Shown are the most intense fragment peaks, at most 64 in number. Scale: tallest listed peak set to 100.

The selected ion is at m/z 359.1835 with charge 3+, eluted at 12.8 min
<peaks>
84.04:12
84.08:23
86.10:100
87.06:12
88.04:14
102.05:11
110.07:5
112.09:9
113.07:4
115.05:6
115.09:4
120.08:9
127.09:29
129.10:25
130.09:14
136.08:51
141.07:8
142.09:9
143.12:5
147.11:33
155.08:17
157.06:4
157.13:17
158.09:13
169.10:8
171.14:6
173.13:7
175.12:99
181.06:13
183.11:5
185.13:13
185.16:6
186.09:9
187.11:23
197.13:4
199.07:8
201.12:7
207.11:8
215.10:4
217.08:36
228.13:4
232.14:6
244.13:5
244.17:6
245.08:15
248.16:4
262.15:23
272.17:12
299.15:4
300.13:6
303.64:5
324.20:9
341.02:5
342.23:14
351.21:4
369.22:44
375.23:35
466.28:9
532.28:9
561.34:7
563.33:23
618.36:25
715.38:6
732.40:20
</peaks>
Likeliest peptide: VDENGK[+58.0055]ISR [likely, 75%]; alternatively something unlisted [unlikely, 25%]
Measured neutral mass: 1074.529 Da
Peak labels: L/I immonium = 86.10; y1 = 175.12; y3 = 375.23; y5 = 618.36; y2 = 262.15; a2 = 187.11; y6 = 732.40; D immonium = 88.04; y1-NH3 = 158.09; N immonium = 87.06; E-H2O immonium = 84.04; E immonium = 102.05; R-NH3 immonium = 112.09; y4 = 561.34; y6-NH3 = 715.38; b2 = 215.10

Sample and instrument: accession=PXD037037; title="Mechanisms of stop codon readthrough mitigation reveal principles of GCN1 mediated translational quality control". The study covers Caenorhabditis elegans and Homo sapiens. Digested with trypsin. Spectra from Q Exactive HF, fragmentation method HCD.